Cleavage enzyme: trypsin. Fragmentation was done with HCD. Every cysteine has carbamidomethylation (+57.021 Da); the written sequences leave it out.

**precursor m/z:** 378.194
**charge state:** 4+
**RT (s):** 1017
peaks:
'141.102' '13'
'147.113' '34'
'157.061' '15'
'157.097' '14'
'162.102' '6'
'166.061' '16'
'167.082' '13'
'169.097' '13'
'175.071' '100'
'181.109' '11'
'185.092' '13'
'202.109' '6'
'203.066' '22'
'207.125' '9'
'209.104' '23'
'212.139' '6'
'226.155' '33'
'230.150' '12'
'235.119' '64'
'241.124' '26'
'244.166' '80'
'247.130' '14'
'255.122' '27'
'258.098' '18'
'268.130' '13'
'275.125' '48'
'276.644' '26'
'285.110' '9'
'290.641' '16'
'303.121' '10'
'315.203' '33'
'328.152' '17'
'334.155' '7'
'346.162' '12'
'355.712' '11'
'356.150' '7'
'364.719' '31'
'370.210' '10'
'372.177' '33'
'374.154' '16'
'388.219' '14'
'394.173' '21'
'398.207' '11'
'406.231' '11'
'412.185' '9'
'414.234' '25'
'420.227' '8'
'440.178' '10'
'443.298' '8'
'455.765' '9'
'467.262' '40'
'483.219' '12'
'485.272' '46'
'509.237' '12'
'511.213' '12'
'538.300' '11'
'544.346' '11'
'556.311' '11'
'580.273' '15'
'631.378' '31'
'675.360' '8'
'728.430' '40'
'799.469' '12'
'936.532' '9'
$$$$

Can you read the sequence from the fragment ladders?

Neutral mass 1508.747 Da (precursor m/z 378.194, 4+).

Here is the y series, read from the C-terminus and starting from water plus a proton (19.018):
y1 147.113: +128.095 = K
y2 244.166: +97.053 = P
y3 315.203: +71.037 = A
y4 443.298: +128.095 = K
y5 544.346: +101.048 = T
y6 631.378: +87.032 = S
y7 728.430: +97.052 = P
y8 799.469: +71.039 = A
y9 936.532: +137.063 = H
Remaining mass between the last y ion and MH+: 573.22 = unidentified residues

These steps get as far as {573.22}HAPSTKAPK, leaving the gaps open.

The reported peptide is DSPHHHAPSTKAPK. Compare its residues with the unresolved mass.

573.22 Da is DSPHH, whose residues add up to 573.230.
Peptide mass: 1508.748 Da (calculated).

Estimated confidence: 0.99
Assignments:
- y1, 147.113
- y2, 244.166
- y3, 315.203
- y4, 443.298
- y5, 544.346
- y6, 631.378
- y7, 728.430
- y7++, 364.719
- y8, 799.469
- y9, 936.532
- b2, 203.066
- b6++, 356.150
- y2-H2O, 226.155
- y7-H2O++, 355.712
- a2, 175.071
- int. HHA, 346.162
- int. PHH, 372.177
- int. STKA, 388.219
- int. HHH, 412.185
- int. PSTK, 414.234
- int. HHHA, 483.219
- int. PSTKA, 485.272
- int. PHHH, 509.237
- int. PHHHA, 580.273